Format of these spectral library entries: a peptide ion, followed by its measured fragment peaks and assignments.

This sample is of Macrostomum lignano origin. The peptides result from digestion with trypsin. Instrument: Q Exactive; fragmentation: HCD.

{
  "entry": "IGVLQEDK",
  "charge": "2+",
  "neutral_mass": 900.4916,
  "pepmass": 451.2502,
  "msms": [[813.425,5.7],[788.414,36.4,"y7"],[730.418,5.8],[728.441,10.6],[702.392,55.7],[632.325,22.0,"y5"],[629.372,20.0],[539.330,96.1],[522.303,7.5],[519.240,9.5,"y4"],[502.214,9.1,"y4-NH3"],[501.229,5.3,"y4-H2O"],[442.277,33.3],[433.201,6.6],[391.181,7.0,"y3"],[383.228,8.4],[373.170,10.7,"y3-H2O"],[270.181,7.0,"b3"],[270.168,30.1],[262.139,10.4,"y2"],[261.123,6.5],[260.196,6.0],[247.107,5.7],[242.150,12.8],[233.128,7.3],[232.140,5.3],[230.150,5.4],[216.098,9.9],[211.144,5.7],[210.025,12.6],[209.128,7.9],[204.134,8.5],[201.123,7.8],[200.103,100.0],[197.128,5.6],[193.097,8.6],[185.165,20.3],[183.149,13.8],[183.076,53.0],[178.053,38.4],[178.015,9.7],[176.020,13.0],[175.119,46.6],[173.128,14.6],[173.092,8.0],[172.108,9.8],[171.149,6.0],[171.113,19.0,"b2"],[167.092,6.4],[166.050,14.4],[160.043,11.1],[158.092,8.2],[155.081,9.0],[147.113,24.2,"y1"],[143.118,41.5,"a2"],[141.102,8.6],[136.076,33.0],[130.086,19.6,"y1-NH3"],[129.102,62.8,"y1-H2O"],[129.066,5.4],[120.081,18.9],[110.072,18.8],[102.055,6.5,"imm. E"],[101.071,17.1,"imm. Q"]]
}
Reliability: 0.90

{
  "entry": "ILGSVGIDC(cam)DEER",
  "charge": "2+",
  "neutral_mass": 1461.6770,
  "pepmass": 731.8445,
  "msms": [[1349.598,5.7,"y12"],[1236.515,67.7,"y11"],[1218.504,4.9,"y11-H2O"],[1179.494,9.7,"y10"],[1092.461,19.3,"y9"],[993.393,88.0,"y8"],[936.372,13.5,"y7"],[823.288,38.7,"y6"],[708.261,31.5,"y5"],[548.230,4.7,"y4"],[546.735,2.9,"y9^2+"],[442.301,3.4],[433.204,18.3,"y3"],[424.291,3.3],[414.234,3.1],[396.224,4.6],[386.239,3.3],[371.228,7.1,"b4"],[357.212,6.0,"internal-LGSV"],[353.218,11.7,"b4-H2O"],[343.234,2.8,"a4"],[339.202,14.3],[329.218,6.2],[326.207,4.2],[311.207,7.8],[304.161,13.7,"y2"],[301.150,5.1,"internal-GSVG"],[284.196,13.8,"b3"],[283.139,2.9],[281.222,3.1],[277.118,3.9],[266.124,3.8],[260.087,4.0],[258.145,10.2,"internal-LGS"],[244.129,7.0,"internal-GSV"],[240.134,13.8,"internal-LGS-H2O"],[227.175,45.5,"b2"],[226.118,16.3,"internal-GSV-H2O"],[219.116,4.9],[210.025,14.0],[203.103,2.7],[199.180,100.0,"a2"],[198.123,3.9],[187.108,3.6,"internal-SV"],[178.053,22.8],[176.020,4.4],[175.119,24.4,"y1"],[171.113,7.2,"internal-LG"],[166.086,7.3],[160.043,7.1],[159.113,7.1,"internal-SV-CO"],[158.092,3.0,"y1-NH3"],[155.118,5.6],[147.113,2.8],[145.061,4.3,"internal-GS"],[143.118,8.8,"internal-LG-CO"],[141.102,3.6],[136.076,6.3],[130.065,3.0],[129.102,16.6],[120.081,14.5],[110.072,2.7],[102.055,6.4,"imm. E"],[101.071,3.2]]
}
Reliability: 0.99

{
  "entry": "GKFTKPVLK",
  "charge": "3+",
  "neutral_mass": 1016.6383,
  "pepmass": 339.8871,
  "msms": [[685.462,1.6,"y6"],[584.412,2.0,"y5"],[560.315,5.9],[516.662,1.7],[489.278,1.5],[456.318,15.6,"y4"],[416.770,1.5,"y7^2+"],[359.265,2.3,"y3"],[336.178,2.7],[333.190,2.7,"b3"],[315.182,2.7,"b3-H2O"],[310.213,2.4,"internal-PVL"],[303.214,10.2],[288.204,1.4],[285.735,1.4],[260.197,12.0,"y2"],[258.161,1.4],[242.186,1.6,"y2-H2O"],[230.150,2.0],[228.663,6.3,"y4^2+"],[228.134,2.3],[221.129,1.5],[211.108,1.8],[210.617,2.4],[210.609,2.2],[210.602,17.5],[210.590,13.1],[210.582,6.0],[201.124,19.8],[197.129,12.8],[186.124,10.1,"b2"],[185.165,2.3],[183.113,2.5],[176.107,4.2],[175.119,7.7],[169.134,7.0],[156.102,1.7],[156.077,1.8],[147.113,12.4,"y1"],[141.102,4.6],[136.076,1.7],[130.087,10.3,"y1-NH3"],[129.103,100.0,"y1-H2O"],[120.081,21.9,"imm. F"],[117.103,4.9],[110.072,8.3],[102.055,1.9]]
}
Reliability: 0.99